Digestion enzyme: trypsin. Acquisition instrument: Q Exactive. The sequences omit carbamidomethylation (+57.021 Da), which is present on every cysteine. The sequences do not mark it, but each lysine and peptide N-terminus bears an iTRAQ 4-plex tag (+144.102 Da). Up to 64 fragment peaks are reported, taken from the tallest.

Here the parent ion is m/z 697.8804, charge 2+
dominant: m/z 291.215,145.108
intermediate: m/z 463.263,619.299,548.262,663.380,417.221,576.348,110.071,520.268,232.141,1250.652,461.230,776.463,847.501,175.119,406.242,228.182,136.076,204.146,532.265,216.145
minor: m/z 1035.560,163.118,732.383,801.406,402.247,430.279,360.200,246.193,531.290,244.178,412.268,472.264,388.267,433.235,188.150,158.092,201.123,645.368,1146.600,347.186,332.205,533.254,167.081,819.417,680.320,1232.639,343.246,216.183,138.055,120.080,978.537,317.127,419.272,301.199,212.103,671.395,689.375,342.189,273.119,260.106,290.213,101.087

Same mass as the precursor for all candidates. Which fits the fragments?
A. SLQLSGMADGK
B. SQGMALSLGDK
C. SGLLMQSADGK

B
b and y ions that find a matching peak: 3 for A, 16 for B and 4 for C.

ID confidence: 0.99
Annotation:
ion	m/z
y1	291.215
tag ion	145.108
y3	463.263
b5	619.299
b4	548.262
y5	663.380
b3	417.221
y4	576.348
a4	520.268
b1	232.141
y6	776.463
y7	847.501
y2	406.242
a1	204.146
y9	1035.560
b6	732.383
b7-H2O	801.406
b2	360.200
internal-LS	201.123
y5-H2O	645.368
y10-NH3	1146.600
a2	332.205
b7	819.417
y8	978.537
internal-QGM	317.127
p-NH3 2+	689.375
b2-H2O	342.189
internal-GMA	260.106